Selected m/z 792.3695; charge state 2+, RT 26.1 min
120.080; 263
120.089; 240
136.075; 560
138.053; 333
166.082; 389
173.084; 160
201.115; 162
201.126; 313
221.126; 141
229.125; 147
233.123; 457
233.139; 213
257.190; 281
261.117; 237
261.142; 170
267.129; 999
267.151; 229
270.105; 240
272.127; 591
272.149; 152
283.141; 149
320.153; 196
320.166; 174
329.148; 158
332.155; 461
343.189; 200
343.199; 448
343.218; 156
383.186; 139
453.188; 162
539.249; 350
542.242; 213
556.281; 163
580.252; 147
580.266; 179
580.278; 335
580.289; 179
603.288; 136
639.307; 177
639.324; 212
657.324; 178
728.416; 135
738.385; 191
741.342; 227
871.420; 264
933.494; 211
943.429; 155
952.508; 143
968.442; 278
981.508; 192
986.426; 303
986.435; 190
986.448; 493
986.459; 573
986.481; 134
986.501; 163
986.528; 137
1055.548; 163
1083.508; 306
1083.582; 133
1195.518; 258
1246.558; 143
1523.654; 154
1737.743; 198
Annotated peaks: 166.082 y1, 267.129 y2, 272.127 b3, 556.281 b6, 657.324 b7, 871.420 b9, 986.448 b10, 1083.508 b11, 1246.558 b12, 320.166 y3-H2O, 580.278 y5-H2O, 1195.518 y11-H2O, 539.249 b6-NH3, 639.307 b7-H2O, 738.385 b8-H2O, 968.442 b10-H2O, 329.148 GDVG internal, 120.080 imm F, 136.075 imm Y
First choice: VGDVGQTVDDPYATF [firm, 99%]
Modified residues: none; Theoretical neutral mass: 1582.7151 Da; Error: +5.9 ppm; Matched intensity: 39%; Backbone bonds with an ion: 9 of 14; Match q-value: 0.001; Protein's organism: Homo sapiens; Stretches of unproven order: V1-D3, V4-Q6, V8-D9

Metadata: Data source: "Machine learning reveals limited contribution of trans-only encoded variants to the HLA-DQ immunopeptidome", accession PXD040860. Species of origin: Homo sapiens. Conditions of this sample: run type: fraction series; strain: IHW09060; material: HLA-homozygous B lymphoblastoid cells; medium: RPMI with 15% fetal bovine serum and sodium pyruvate; extract: HLA-DQ-bound peptides (SPVL3 antibody affinity eluate); fraction: RP-HPLC fraction 22. Take into account that no protease digestion was applied to these peptides. Instrument of acquisition: TripleTOF 5600.